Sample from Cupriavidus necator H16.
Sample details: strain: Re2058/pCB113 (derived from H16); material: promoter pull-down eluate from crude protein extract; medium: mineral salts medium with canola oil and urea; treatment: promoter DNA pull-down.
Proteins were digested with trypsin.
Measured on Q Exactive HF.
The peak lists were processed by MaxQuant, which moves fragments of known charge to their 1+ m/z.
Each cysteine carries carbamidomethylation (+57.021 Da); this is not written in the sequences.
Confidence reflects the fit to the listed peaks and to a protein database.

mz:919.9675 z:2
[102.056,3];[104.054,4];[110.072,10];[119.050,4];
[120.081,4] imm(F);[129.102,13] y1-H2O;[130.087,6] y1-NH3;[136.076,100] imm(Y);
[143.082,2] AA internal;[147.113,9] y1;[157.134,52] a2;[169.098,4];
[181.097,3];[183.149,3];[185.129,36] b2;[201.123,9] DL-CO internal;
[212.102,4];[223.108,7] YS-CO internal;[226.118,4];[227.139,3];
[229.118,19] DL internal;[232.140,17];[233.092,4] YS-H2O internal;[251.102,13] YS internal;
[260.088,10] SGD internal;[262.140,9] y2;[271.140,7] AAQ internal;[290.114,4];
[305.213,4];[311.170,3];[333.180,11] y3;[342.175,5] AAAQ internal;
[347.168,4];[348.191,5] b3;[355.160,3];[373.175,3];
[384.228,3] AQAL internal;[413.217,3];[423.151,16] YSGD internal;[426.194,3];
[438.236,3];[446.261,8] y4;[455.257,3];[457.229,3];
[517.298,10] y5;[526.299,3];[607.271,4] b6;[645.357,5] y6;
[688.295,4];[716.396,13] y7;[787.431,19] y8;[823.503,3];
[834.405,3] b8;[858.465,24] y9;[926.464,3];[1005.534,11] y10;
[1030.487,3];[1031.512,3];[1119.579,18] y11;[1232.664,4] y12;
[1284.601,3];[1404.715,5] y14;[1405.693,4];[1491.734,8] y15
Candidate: AIYSGDLNFAAAQALADK - very strong, 99%
Chemical formula: C82H127N21O27
Precursor mass error: -0.3 ppm
Share of listed intensity explained: 80%
Bond coverage: 15 of 17
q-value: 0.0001
Protein match: 1-(5-phosphoribosyl)-5-[(5-phosphoribosylamino)methylideneamino] imidazole-4-carboxamide isomerase (hisA, Q0K692)
Position in protein: 226-243